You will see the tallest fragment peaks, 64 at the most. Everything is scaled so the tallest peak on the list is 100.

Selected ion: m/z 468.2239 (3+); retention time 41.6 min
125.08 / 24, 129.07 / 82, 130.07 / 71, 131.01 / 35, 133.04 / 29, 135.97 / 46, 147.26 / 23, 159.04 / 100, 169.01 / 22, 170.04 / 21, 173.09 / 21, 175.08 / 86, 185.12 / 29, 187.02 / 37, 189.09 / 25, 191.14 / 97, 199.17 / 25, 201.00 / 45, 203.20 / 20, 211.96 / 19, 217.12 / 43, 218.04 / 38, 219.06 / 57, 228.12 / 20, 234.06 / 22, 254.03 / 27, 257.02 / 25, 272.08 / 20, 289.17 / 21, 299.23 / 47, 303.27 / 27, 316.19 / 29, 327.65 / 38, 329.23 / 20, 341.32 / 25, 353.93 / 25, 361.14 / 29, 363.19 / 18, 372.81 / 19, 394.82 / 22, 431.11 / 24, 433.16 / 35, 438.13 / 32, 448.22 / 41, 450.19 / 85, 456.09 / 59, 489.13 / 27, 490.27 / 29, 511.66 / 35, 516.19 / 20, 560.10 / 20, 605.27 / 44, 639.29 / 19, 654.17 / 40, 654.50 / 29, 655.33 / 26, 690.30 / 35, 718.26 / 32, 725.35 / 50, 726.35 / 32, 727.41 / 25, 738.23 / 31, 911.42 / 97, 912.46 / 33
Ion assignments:
y1	175.08
y2	303.27
y3	450.19
y4 2+	299.23
y5	654.17
y5 2+	327.65
y5 3+	219.06
y6	725.35
y7	911.42
y7 2+	456.09
b7-H2O 2+	394.82
a2	234.06
y6 2+ or b3	363.19
immonium W	159.04
y7 isotope	912.46
Hits:
- TC[Carbamidomethyl]TEWAGFFKR, probability 0.98
Modified residues: carbamidomethylation on C2; Formula: C64H91N17O17S; Calculated mass: 1401.6500 Da; Error: -0.1 ppm; Intensity explained: 34%; Bonds covered: 7 of 10; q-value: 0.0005; Protein: Frizzled-6 (FZD6, O60353); Location: 499-509; Stretches of unproven order: T1-E4

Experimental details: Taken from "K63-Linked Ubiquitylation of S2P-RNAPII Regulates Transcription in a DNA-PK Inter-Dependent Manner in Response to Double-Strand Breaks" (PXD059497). The specimen is from Homo sapiens. Sample details: strain: U2OS; material: cell lysate immunoprecipitate; treatment: untreated control; antibody: control IgG; extract: immunoprecipitation, on-bead digestion. Protein cleavage by trypsin. Acquisition: HCD on Orbitrap Fusion Lumos. Low-resolution MS/MS; allow 0.5 m/z on fragment masses.